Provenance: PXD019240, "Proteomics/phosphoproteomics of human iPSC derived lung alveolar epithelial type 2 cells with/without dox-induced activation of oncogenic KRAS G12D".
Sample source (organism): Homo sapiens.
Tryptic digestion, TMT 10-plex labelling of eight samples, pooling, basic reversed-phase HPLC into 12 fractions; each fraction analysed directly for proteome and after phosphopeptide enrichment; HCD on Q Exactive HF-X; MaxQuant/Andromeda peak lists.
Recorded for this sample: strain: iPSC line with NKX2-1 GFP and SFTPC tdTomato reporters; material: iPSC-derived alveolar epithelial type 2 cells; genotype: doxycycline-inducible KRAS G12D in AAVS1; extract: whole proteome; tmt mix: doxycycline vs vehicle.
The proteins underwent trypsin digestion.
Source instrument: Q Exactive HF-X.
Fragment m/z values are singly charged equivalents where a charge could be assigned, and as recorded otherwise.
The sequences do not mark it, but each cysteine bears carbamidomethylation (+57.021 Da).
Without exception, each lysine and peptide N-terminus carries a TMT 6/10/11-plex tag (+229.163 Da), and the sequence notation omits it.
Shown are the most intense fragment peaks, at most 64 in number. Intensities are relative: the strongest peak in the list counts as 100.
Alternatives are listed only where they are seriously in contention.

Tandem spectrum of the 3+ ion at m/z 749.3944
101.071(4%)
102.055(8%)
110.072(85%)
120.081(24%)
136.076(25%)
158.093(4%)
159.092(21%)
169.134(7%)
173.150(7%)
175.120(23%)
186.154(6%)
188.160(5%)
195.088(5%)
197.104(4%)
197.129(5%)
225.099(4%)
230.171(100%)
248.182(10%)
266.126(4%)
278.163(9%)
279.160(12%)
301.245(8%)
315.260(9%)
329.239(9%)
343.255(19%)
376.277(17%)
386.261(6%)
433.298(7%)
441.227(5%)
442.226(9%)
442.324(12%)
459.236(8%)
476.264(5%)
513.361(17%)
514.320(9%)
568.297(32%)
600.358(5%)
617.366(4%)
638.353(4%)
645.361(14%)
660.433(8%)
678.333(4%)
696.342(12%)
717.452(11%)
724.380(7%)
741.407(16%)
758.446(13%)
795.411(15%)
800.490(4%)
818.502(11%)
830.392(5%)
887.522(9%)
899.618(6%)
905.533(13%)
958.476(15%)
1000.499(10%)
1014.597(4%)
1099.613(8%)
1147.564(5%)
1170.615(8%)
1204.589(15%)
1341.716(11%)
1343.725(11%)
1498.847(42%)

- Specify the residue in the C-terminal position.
  R, that is, arginine.

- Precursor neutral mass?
  2245.161 Da; that is (m/z − 1.00728) times 3.

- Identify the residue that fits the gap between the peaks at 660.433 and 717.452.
  The spacing of 57.019 matches glycine (G), whose residue mass is 57.021.

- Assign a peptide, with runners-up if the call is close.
  LVAFGTSHGFGLFDHQQR
Certainty: very strong
Could also be: -

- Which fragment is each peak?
  101.07,immonium Q
110.07,immonium H
120.08,immonium F
158.09,y1-17
175.12,y1
230.17,intact tag
315.26,a1
343.26,b1
442.32,b2
513.36,b3
568.30,y4
660.43,b4
717.45,b5
800.49,b6-18
818.50,b6
830.39,y6
887.52,b7-18
905.53,b7
1000.50,y8
1099.61,b9
1147.56,y9
1204.59,y10